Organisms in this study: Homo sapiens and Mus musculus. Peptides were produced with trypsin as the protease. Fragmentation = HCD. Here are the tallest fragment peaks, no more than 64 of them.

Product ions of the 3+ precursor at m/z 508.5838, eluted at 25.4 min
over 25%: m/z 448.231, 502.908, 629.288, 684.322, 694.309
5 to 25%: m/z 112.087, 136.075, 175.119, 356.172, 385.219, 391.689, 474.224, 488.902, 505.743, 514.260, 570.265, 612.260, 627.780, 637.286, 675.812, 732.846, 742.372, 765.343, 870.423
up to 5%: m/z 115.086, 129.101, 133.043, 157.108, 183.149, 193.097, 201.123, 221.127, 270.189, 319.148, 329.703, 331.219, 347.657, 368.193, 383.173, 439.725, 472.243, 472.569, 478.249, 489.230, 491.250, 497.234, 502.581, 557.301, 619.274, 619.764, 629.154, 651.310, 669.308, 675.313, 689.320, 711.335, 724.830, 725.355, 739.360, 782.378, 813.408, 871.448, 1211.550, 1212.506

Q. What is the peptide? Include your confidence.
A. RLDEDLAGYC(+57.02)RR (confidence 0.99)

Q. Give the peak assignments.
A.
mz,ion
175.119,y1
331.219,y2
491.250,y3
711.335,y5
356.172,y5 2+
782.378,y6
391.689,y6 2+
448.231,y7 2+
505.743,y8 2+
570.265,y9 2+
627.780,y10 2+
684.322,y11 2+
270.189,b2
385.219,b3
514.260,b4
629.288,b5
742.372,b6
813.408,b7
870.423,b8
675.313,b11 2+
157.108,y1-H2O
474.224,y3-NH3
637.286,y4-NH3
319.148,y4-NH3 2+
694.309,y5-NH3
347.657,y5-NH3 2+
765.343,y6-NH3
383.173,y6-NH3 2+
675.812,y11-NH3 2+
368.193,b3-NH3
497.234,b4-NH3
612.260,b5-NH3
502.581,precursor-H2O 3+
502.908,precursor-NH3 3+
112.087,Imm-R-NH3
133.043,Imm-C(cam)
136.075,Imm-Y

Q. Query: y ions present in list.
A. y1, y2, y3, y5, y6, y7, y8, y9, y10 and y11.

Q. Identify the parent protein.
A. 2',3'-cyclic-nucleotide 3'-phosphodiesterase (Cnp, P16330, Mus musculus), residues 102 to 113.

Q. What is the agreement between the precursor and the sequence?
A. With a calculated m/z of 508.5843, the error comes to -1.0 ppm.